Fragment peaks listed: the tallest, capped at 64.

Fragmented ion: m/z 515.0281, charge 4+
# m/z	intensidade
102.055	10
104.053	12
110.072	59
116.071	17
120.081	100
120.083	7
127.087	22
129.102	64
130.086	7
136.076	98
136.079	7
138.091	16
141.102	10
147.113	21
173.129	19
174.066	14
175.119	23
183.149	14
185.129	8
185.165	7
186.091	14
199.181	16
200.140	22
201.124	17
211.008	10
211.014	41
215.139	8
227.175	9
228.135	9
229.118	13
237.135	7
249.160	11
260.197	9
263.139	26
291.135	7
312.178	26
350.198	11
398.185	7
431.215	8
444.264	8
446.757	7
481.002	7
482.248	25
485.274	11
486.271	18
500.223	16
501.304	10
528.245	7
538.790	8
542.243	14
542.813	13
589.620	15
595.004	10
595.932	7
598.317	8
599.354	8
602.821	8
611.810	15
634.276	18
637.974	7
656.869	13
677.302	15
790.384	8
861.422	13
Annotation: [(104.053, "M immonium"), (110.072, "H immonium"), (129.102, "y1-H2O"), (130.086, "y1-NH3"), (136.076, "Y immonium"), (147.113, "y1"), (200.140, "y2-H2O"), (201.124, "y2-NH3"), (398.185, "b3"), (486.271, "y9++"), (501.304, "y5"), (542.813, "y10++"), (599.354, "y11++"), (656.869, "y12++")]
Peptide candidates:
1) M(ox)LHIAYDLLMNPKPVSAK (fairly confident, 90%)
Modifications: oxidation on M1; Elemental formula: C93H153N23O25S2; Precursor error: -0.8 ppm; Bond coverage: 7 of 17; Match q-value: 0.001; Organism: Bacillus subtilis; Precursor neutral mass: 2056.083 Da; Order not shown by the fragments: M1-H3, I4-Y6, M10-K13, P14-A17

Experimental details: Organism(s): Bacillus subtilis subsp. subtilis str. 168. Digestion of the proteins employed trypsin. These spectra were measured on Q Exactive HF.